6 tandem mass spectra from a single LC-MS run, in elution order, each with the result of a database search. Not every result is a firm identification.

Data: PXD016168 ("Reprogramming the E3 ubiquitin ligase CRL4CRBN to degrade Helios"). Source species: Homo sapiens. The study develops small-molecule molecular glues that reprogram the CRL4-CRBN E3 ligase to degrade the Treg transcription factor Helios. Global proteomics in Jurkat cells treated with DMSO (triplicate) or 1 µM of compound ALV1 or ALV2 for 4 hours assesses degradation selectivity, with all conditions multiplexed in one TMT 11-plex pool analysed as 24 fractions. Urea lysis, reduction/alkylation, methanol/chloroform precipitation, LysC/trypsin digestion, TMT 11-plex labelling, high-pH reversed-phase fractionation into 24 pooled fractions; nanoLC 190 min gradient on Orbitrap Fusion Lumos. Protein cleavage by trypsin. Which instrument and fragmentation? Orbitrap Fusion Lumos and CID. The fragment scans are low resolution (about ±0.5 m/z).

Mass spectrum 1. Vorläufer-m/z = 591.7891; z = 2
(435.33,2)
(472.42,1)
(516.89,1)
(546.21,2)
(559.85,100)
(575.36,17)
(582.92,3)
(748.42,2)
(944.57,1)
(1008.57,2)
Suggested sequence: (tmt)-LEM(ox)EMER
Match confidence: strong
Ion assignments: 435.33 = y3, 472.42 = b2, 582.92 = precursor-H2O++, 748.42 = b4, 1008.57 = b6

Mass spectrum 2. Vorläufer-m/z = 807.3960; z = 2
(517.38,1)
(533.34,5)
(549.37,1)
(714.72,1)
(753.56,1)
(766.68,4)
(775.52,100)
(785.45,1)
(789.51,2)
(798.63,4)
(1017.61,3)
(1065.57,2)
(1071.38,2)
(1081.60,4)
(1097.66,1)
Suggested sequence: (tmt)-TSVSM(ox)NTDNLMR
Match confidence: very weak
Other candidates: (tmt)-TSVSMNTDNLM(ox)R - very weak
Ion assignments (first sequence): 517.38 = b3, 533.34 = y4, 798.63 = precursor-H2O++, 1081.60 = b8

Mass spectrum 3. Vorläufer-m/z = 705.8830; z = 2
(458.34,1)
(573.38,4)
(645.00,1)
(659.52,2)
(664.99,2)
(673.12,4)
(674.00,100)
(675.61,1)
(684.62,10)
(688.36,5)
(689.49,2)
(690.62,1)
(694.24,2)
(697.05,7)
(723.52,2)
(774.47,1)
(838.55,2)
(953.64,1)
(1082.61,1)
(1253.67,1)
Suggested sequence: (tmt)-VEDDISM(ox)K(tmt)
Match confidence: strong
Ion assignments: 458.34 = b2, 573.38 = b3, 688.36 = b4, 689.49 = b4 isotope, 697.05 = precursor-H2O++, 723.52 = y4, 838.55 = y5

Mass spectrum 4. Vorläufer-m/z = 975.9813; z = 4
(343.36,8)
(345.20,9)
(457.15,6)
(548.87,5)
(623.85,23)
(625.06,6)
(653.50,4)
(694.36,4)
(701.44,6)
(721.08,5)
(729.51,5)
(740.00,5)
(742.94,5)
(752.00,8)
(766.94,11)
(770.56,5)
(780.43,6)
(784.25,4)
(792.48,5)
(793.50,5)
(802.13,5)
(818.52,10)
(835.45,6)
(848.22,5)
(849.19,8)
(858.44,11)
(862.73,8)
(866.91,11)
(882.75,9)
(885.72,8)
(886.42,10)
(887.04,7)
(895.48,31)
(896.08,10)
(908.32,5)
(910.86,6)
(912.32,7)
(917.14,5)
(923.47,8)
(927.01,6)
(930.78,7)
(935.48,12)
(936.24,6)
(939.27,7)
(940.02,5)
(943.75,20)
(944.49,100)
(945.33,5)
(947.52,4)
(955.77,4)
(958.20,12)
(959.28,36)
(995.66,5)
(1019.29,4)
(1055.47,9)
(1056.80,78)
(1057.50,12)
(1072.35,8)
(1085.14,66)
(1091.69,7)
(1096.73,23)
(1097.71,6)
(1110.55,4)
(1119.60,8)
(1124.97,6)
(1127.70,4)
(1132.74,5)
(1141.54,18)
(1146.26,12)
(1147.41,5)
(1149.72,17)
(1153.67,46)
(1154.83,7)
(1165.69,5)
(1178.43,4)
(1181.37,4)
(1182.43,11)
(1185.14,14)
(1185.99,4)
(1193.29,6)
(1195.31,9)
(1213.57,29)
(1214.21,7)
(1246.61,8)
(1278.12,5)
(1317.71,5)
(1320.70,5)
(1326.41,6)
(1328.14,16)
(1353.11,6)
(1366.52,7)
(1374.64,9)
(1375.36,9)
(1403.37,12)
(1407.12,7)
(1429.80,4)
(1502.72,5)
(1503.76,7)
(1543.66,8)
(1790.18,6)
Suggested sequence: (tmt)-GPPGSQSQQGPPQGSLGPPPQGGM(ox)QGPPGPQGQQNPAR
Match confidence: strong
Ion assignments: 343.36 = y3, 623.85 = y12++, 770.56 = y7, 818.52 = y16++, 895.48 = b17++, 959.28 = y19++, 995.66 = y9, 1056.80 = y21++, 1085.14 = y22++, 1096.73 = b9, 1097.71 = b9 isotope, 1141.54 = y23++, 1149.72 = y11, 1153.67 = b10, 1154.83 = b10 isotope, 1185.14 = y24++, 1213.57 = y25++, 1246.61 = y12, 1326.41 = y27++, 1328.14 = b26++, 1374.64 = y28++, 1403.37 = y29++, 1790.18 = b17

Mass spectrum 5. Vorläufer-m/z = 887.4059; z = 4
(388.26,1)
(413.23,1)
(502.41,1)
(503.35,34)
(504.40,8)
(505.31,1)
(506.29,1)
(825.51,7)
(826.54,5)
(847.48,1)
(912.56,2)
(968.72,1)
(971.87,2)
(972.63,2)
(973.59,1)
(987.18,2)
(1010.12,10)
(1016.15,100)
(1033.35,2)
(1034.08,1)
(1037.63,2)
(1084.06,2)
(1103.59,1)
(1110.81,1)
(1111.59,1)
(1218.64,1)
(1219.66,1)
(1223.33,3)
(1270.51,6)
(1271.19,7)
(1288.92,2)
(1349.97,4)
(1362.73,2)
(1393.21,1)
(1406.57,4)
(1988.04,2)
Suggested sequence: (tmt)-ASDPHLGTPSPEDC(cam)ELETYDMFPDTIHSR
Match confidence: strong
Ion assignments: 503.35 = b3, 504.40 = b3 isotope, 825.51 = y7, 826.54 = y7 isotope, 1270.51 = y21++

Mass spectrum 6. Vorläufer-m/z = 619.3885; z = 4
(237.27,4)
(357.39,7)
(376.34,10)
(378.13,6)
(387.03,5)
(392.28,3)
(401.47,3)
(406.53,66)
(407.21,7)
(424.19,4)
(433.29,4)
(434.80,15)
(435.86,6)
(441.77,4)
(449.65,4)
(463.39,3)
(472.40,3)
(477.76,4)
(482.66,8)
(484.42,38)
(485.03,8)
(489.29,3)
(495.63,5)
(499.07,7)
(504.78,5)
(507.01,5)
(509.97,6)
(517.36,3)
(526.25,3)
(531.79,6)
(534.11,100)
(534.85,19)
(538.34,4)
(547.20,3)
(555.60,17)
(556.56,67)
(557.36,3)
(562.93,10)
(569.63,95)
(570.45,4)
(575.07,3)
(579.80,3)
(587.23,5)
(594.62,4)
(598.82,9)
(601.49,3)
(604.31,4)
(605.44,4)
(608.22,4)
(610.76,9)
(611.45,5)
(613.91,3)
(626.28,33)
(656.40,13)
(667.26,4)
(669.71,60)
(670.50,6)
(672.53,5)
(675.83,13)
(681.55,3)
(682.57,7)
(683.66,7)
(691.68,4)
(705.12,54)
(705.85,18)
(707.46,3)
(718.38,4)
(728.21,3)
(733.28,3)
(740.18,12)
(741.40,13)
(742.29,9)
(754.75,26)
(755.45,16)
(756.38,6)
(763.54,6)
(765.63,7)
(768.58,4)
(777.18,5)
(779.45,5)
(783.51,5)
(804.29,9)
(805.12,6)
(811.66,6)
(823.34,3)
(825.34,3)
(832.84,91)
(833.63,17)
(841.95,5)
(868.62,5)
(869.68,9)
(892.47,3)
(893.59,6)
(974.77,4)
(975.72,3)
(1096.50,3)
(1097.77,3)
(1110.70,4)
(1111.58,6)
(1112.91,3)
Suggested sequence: (tmt)-VPMVVLQDILAVRPPQIK(tmt)
Match confidence: very strong
Ion assignments: 376.34 = y1, 406.53 = y5++, 434.80 = b6++, 484.42 = y6++, 489.29 = y2, 534.11 = y7++, 556.56 = b8++, 569.63 = y8++, 626.28 = y9++, 656.40 = b4, 669.71 = b10++, 705.12 = b11++, 740.18 = y11++, 754.75 = b12++, 755.45 = b5, 756.38 = b5 isotope, 804.29 = y12++, 811.66 = y5, 832.84 = b13++, 868.62 = b6, 1111.58 = b8